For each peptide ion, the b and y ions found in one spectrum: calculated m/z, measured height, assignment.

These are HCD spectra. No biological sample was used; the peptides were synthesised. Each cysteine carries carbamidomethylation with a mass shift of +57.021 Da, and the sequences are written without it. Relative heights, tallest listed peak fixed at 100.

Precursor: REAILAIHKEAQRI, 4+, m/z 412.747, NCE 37
286.151,35% <b2>
357.188,100% <b3>
372.722,6% <y6(2+)>
416.262,1% <y3>
441.251,77% <y7(2+)>
470.272,67% <b4>
487.299,29% <y4>
497.793,10% <y8(2+)>
533.312,14% <y9(2+)>
583.356,11% <b5>
589.854,8% <y10(2+)>
616.341,44% <y5>
654.393,4% <b6>
744.436,70% <y6>
746.436,3% <y13(2+)>
881.495,22% <y7>
994.579,2% <y8>

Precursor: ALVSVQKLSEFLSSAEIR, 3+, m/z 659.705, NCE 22
175.119,4% <y1>
185.128,23% <b2>
284.197,13% <b3>
288.203,6% <y2>
331.677,4% <y6(2+)>
371.229,4% <b4>
388.219,5% <y7(2+)>
417.246,9% <y3>
420.271,1% <b8(2+)>
461.753,5% <y8(2+)>
463.787,2% <b9(2+)>
470.297,3% <b5>
488.283,18% <y4>
526.275,1% <y9(2+)>
528.308,11% <b10(2+)>
569.791,1% <y10(2+)>
575.315,31% <y5>
601.843,29% <b11(2+)>
626.333,3% <y11(2+)>
658.385,18% <b12(2+)>
662.347,100% <y6>
690.380,6% <y12(2+)>
701.901,9% <b13(2+)>
745.417,3% <b14(2+)>
754.409,13% <y13(2+)>
775.431,23% <y7>
803.944,10% <y14(2+)>
839.535,3% <b8>
845.457,2% <b16(2+)>
847.460,47% <y15(2+)>
896.994,36% <y16(2+)>
922.499,8% <y8>
926.567,4% <b9>
1051.542,3% <y9>
1055.609,16% <b10>
1138.574,2% <y10>
1202.678,13% <b11>
1315.762,1% <b12>

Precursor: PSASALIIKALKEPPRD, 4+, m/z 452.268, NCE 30
134.045,6% <y1>
185.092,9% <b2>
242.629,35% <y4(2+)>
256.129,5% <b3>
290.146,6% <y2>
343.161,6% <b4>
351.873,2% <y9(3+)>
371.198,3% <y6(2+)>
387.199,34% <y3>
389.568,3% <y10(3+)>
414.198,22% <b5>
427.263,2% <y11(3+)>
427.740,3% <y7(2+)>
441.606,10% <b13(3+)>
463.259,7% <y8(2+)>
464.957,4% <y12(3+)>
473.957,3% <b14(3+)>
476.795,5% <b10(2+)>
484.251,100% <y4>
488.636,1% <y13(3+)>
517.647,4% <y14(3+)>
527.282,48% <b6>
533.337,2% <b11(2+)>
541.326,1% <y15(3+)>
583.848,38% <y10(2+)>
597.384,2% <b12(2+)>
613.294,17% <y5>
640.390,32% <y11(2+)>
661.906,3% <b13(2+)>
696.932,11% <y12(2+)>
732.451,7% <y13(2+)>
741.389,12% <y6>
753.451,2% <b8>
775.967,15% <y14(2+)>
811.485,1% <y15(2+)>
854.473,7% <y7>
925.510,9% <y8>
952.583,2% <b10>
1053.605,3% <y9>
1065.667,1% <b11>
1166.689,2% <y10>

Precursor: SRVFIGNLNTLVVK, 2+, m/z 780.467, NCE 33
147.113,53% <y1>
244.140,6% <b2>
246.181,56% <y2>
343.209,3% <b3>
345.250,19% <y3>
387.716,6% <b7(2+)>
444.259,11% <b8(2+)>
458.334,6% <y4>
490.277,7% <b4>
501.280,10% <b9(2+)>
551.804,100% <b10(2+)>
559.381,4% <y5>
603.361,20% <b5>
608.346,7% <b11(2+)>
660.383,4% <b6>
774.426,24% <b7>
887.510,23% <b8>
957.573,10% <y9>
1001.553,20% <b9>
1102.600,44% <b10>
1215.684,48% <b11>
1314.753,44% <b12>
1413.821,16% <b13>

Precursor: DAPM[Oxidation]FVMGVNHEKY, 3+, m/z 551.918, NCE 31
182.081,100% <y1>
187.071,61% <b2>
288.642,17% <y4(2+)>
310.176,44% <y2>
345.664,28% <y5(2+)>
395.198,22% <y6(2+)>
423.709,17% <y7(2+)>
439.219,22% <y3>
489.229,39% <y8(2+)>
538.763,28% <y9(2+)>
576.278,33% <y4>
612.298,72% <y10(2+)>
677.296,6% <b6>
685.815,39% <y11(2+)>
690.321,44% <y5>
734.342,100% <y12(2+)>
789.389,6% <y6>
846.410,56% <y7>
977.451,61% <y8>
1076.519,17% <y9>
1223.588,22% <y10>

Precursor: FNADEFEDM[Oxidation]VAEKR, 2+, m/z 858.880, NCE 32
175.119,61% <y1>
262.119,100% <b2>
303.214,36% <y2>
333.156,25% <b3>
432.257,27% <y3>
448.183,20% <b4>
503.294,41% <y4>
570.771,9% <y9(2+)>
577.225,16% <b5>
602.362,18% <y5>
635.293,11% <y10(2+)>
692.806,11% <y11(2+)>
728.325,23% <y12(2+)>
749.397,23% <y6>
785.346,18% <y13(2+)>
864.424,36% <y7>
968.363,5% <b8>
993.467,45% <y8>
1140.535,48% <y9>
1269.578,16% <y10>
1384.605,23% <y11>
1455.642,25% <y12>

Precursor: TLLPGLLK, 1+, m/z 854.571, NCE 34
147.113,3% <y1>
215.139,16% <b2>
260.197,9% <y2>
328.223,5% <b3>
373.281,4% <y3>
430.302,4% <y4>
482.297,8% <b5>
527.355,100% <y5>
595.381,10% <b6>
640.439,15% <y6>
708.465,4% <b7>